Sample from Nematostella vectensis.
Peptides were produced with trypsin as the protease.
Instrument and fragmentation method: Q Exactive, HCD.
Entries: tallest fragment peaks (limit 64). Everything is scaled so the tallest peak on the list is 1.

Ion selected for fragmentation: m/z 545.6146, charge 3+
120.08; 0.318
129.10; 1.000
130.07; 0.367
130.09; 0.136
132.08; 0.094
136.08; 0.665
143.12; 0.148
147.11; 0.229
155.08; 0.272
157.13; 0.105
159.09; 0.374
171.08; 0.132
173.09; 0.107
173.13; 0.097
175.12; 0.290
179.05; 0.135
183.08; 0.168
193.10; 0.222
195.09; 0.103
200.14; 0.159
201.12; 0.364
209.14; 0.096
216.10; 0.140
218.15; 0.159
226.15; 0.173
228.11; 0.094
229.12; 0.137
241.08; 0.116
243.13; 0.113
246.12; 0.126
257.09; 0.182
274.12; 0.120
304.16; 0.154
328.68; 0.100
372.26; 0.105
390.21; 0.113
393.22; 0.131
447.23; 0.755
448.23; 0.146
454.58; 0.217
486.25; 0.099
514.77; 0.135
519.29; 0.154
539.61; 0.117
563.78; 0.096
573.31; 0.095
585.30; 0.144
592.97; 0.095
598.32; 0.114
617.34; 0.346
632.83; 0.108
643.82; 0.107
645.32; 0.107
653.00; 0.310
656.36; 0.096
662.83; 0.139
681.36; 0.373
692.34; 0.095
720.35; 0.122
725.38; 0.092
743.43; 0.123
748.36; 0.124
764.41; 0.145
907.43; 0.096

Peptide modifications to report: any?
None.

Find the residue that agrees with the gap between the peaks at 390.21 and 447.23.
The gap is 57.02, which matches glycine (G), residue mass 57.02.

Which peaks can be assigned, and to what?
175.12	y(1) +R
390.21	y(4) +SGA
447.23	y(5) +G
617.34	y(7) +AV
764.41	y(8) +F
632.83	y(12) 2+
681.36	y(13) 2+ +P
454.58	y(13) 3+
274.12	b(2) +WS
246.12	a(2)
539.61	prec-H2O 3+
216.10	internal SGA
598.32	internal PKEDK
120.08	immonium F
159.09	immonium W

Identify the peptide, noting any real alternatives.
{"WSPKEDKFAVGSGAR": "99%"}